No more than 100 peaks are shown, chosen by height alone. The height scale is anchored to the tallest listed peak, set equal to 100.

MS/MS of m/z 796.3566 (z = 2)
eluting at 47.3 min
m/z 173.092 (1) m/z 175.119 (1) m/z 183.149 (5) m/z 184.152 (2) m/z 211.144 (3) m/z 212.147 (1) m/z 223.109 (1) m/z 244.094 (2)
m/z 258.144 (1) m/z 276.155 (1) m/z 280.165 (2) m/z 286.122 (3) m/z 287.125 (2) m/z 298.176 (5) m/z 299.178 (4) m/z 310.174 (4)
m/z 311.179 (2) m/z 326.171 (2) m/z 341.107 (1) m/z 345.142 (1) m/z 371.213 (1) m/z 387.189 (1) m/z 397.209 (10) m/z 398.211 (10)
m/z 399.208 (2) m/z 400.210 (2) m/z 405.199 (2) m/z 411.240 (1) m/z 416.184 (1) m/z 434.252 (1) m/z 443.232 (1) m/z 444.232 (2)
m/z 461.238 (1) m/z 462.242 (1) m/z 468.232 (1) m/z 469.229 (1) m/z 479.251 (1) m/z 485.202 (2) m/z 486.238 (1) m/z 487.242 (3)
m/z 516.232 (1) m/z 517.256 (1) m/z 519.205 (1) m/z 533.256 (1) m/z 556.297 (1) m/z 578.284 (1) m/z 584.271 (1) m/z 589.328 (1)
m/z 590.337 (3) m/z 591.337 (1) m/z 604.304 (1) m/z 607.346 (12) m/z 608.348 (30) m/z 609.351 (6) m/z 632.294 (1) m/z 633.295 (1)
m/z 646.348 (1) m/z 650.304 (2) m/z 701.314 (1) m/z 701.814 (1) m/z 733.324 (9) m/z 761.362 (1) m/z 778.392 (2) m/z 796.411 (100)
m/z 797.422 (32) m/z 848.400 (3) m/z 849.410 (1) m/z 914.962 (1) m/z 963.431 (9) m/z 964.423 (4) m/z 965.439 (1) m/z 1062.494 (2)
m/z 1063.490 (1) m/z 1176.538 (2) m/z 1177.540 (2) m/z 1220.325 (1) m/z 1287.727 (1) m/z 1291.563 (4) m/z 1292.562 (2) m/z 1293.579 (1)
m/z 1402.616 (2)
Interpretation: ATQDNVDSDLQEEK
Probability: 99%
Modifications: none; Formula: C63H102N18O30; Monoisotopic mass: 1590.7009 Da; Cleavages seen: 11 of 13; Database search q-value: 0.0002; Protein match: Outer membrane protein c (oprC, O66812); Residues: 603-616; Species: Aquifex aeolicus; Peptide ends: one end was not made by the enzyme
Ion assignments: y2 = 276.155, y3 = 405.199, y4 = 533.256, y5 = 646.348, y6 = 761.362, y7 = 848.400, y8 = 963.431, y9 = 1062.494, y10 = 1176.538, y11 = 1291.563, b2 = 173.092, y2-H2O = 258.144, y3-H2O = 387.189, y4-NH3 = 516.232, y12-H2O++ = 701.314, int(TQD) = 345.142, y12-H2O++ isotope = 701.814, y7 isotope = 849.410, y9 isotope = 1063.490, y10 isotope = 1177.540, y11 isotope = 1292.562

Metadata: Sample species: Aquifex aeolicus. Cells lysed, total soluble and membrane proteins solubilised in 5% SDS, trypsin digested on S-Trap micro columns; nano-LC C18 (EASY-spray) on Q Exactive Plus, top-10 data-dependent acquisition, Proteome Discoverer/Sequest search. The sample: strain: VF5; material: cells; medium: SME mineral medium with thiosulfate under H2/CO2; time: late exponential phase; extract: total protein extract (5% SDS), S-Trap digestion. The sample was digested using trypsin. These are HCD spectra.